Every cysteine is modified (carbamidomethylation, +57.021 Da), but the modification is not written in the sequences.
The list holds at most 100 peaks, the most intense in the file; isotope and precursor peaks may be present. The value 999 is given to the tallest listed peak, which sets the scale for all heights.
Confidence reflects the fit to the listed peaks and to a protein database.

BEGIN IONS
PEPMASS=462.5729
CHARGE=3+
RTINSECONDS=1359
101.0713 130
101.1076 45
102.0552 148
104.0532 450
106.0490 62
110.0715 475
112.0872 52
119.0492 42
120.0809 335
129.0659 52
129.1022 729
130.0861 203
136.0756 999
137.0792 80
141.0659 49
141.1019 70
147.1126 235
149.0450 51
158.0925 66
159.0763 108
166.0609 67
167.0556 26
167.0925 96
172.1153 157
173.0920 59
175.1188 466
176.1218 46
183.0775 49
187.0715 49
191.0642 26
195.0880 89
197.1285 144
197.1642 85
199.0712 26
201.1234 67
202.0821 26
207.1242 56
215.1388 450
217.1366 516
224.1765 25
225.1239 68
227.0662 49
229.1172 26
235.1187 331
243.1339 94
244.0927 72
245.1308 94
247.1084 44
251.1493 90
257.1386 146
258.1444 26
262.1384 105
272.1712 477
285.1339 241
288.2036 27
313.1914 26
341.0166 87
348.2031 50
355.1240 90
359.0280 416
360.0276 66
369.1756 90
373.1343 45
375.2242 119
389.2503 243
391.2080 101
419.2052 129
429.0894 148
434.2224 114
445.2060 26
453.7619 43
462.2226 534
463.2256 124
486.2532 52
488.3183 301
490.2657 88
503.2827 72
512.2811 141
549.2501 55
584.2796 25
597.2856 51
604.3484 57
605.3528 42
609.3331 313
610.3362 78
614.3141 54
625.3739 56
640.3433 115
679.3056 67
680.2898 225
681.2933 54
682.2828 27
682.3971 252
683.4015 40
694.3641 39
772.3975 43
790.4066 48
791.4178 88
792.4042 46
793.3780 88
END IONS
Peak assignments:
  101.0713 imm. Q
  101.1076 a1
  102.0552 imm. E
  110.0715 imm. H
  129.1022 y1-H2O
  130.0861 y1-NH3
  136.0756 imm. Y
  137.0792 imm. Y+i
  147.1126 y1
  224.1765 b2-H2O
  235.1187 b4-NH3^2
  262.1384 y2
  348.2031 PHL internal
  355.1240 EDQ-H2O internal
  373.1343 EDQ internal
  375.2242 y3
  463.2256 PHLD internal
  486.2532 b4
  512.2811 y4
  597.2856 b5-NH3
  609.3331 y5
  610.3362 y5+i
  614.3141 b5
  772.3975 y6
What it could be:
1. KLEDQYPHLDK | very high
Formula: C62H96N16O20
Calculated monoisotopic mass: 1384.6987 Da
Mass error: -1.3 ppm
Share of listed intensity explained: 34%
Cleavages seen: 7 of 10
Protein match: Ribose import ATP-binding protein RbsA 1 (rbsA1, Q8XAW7)
Location: 241-251
Organism: Escherichia coli
Precursor neutral mass: 1384.697 Da

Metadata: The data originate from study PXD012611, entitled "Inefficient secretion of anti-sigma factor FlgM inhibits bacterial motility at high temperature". Sample: Escherichia coli. Conditions of this sample: run type: fraction series; material: cells; pool: peptides of all growth temperatures (37°C and 42°C); extract: high pH reversed-phase peptide fraction. enzyme=trypsin. Spectra were acquired on Q Exactive.